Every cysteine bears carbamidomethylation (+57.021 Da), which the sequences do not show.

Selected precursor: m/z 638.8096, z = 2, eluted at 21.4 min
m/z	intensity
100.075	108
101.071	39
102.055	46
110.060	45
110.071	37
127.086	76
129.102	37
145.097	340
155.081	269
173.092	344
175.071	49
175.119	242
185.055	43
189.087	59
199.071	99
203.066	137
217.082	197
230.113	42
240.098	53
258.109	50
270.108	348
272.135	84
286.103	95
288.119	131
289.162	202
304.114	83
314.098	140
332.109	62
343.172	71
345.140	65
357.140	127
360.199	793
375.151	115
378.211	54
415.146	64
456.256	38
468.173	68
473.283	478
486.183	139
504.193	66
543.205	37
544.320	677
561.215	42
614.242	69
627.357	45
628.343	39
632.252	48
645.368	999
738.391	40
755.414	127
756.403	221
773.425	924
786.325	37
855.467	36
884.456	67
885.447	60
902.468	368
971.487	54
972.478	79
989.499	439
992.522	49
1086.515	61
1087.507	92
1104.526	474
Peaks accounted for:
  101.071 imm. Q
  102.055 imm. E
  145.097 a2
  155.081 b2-18
  173.092 b2
  175.071 internal-DS-28
  175.119 y1
  185.055 internal-DS-18
  189.087 internal-TD-28
  199.071 internal-TD-18
  203.066 internal-DS
  217.082 internal-TD
  230.113 internal-QT
  240.098 internal-EQ-18
  258.109 internal-EQ
  270.108 b3-18
  272.135 y2-17
  286.103 internal-TDS-18
  288.119 b3
  289.162 y2
  304.114 internal-TDS
  314.098 internal-DSE-18
  332.109 internal-DSE
  343.172 y3-17
  345.140 internal-SEQ
  357.140 b4-18
  360.199 y3
  375.151 b4
  378.211 y7-18^2
  456.256 y4-17
  473.283 y4
  486.183 b5-18
  504.193 b5
  544.320 y5
  614.242 b6-18
  627.357 y6-18
  628.343 y6-17
  632.252 b6
  645.368 y6
  755.414 y7-18
  756.403 y7-17
  773.425 y7
  786.325 b8-18
  884.456 y8-18
  885.447 y8-17
  902.468 y8
  971.487 y9-18
  972.478 y9-17
  989.499 y9
  1086.515 y10-18
  1087.507 y10-17
  1104.526 y10
What it could be:
#1 ATDSEQTAIANR | firm, 99%
PTMs: none | Formula: C50H85N17O22 | Calculated monoisotopic mass: 1275.6055 Da | Error: -0.7 ppm | Share of listed intensity explained: 94% | Measured neutral mass: 1275.605 Da

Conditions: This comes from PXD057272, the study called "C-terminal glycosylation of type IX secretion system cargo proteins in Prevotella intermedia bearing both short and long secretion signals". Sample from Prevotella intermedia ATCC 25611 = DSM 20706. Recorded for this sample: strain: ATCC 25611; medium: brain-heart infusion and tryptic soy broth with hemin, vitamin K and cysteine; time: 24 h growth. Proteolysis was carried out with trypsin. Instrument | Orbitrap Fusion Lumos.